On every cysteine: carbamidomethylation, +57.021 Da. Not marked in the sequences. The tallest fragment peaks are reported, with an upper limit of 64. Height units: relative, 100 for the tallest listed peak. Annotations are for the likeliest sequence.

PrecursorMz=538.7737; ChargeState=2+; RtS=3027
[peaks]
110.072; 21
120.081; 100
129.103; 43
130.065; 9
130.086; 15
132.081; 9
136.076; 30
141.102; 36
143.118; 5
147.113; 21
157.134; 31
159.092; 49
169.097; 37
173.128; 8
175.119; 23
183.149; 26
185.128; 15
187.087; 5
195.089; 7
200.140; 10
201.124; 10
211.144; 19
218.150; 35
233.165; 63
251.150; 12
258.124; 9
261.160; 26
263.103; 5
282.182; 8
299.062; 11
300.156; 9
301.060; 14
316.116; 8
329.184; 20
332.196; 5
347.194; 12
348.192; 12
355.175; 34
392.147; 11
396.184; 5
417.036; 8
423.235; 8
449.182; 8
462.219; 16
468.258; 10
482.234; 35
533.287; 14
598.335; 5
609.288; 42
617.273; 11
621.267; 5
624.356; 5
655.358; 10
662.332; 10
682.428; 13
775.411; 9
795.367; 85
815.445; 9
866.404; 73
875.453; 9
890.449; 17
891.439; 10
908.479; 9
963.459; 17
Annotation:
mz,ion
147.113,y1 +K
218.150,y2 +A
347.194,y3 +Q(+0.98)
462.219,y4 +D
609.288,y5 +F
795.367,y6 +W
866.404,y7 +A
963.459,y8 +P
482.234,y8²⁺
211.144,b2 +LP
282.182,b3 +A
468.258,b4 +W
129.103,y1-H2O
130.086,y1-NH3
200.140,y2-H2O
201.124,y2-NH3
329.184,y3-H2O
183.149,a2
141.102,PA-CO internal
169.097,PA internal
258.124,AW internal
263.103,FD internal
316.116,DQ(+0.98)A internal
355.175,PAW internal
392.147,FDQ(+0.98) internal
449.182,WFD internal
617.273,PAWFD internal
120.081,F immonium
159.092,W immonium
Possible peptides: {"LPAWFDQ(+0.98)AK": "99%"}
Modified residues: deamidation on Q7
Elemental formula: C52H73N11O14
Calculated mass: 1075.5338 Da
Explained intensity: 64%
Backbone bonds with an ion: 8 of 8
Protein: Plasma alpha-L-fucosidase (FUCA2, Q9BTY2)
Measured neutral mass: 1075.533 Da

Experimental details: Sample from Homo sapiens. Fragmentation used: HCD.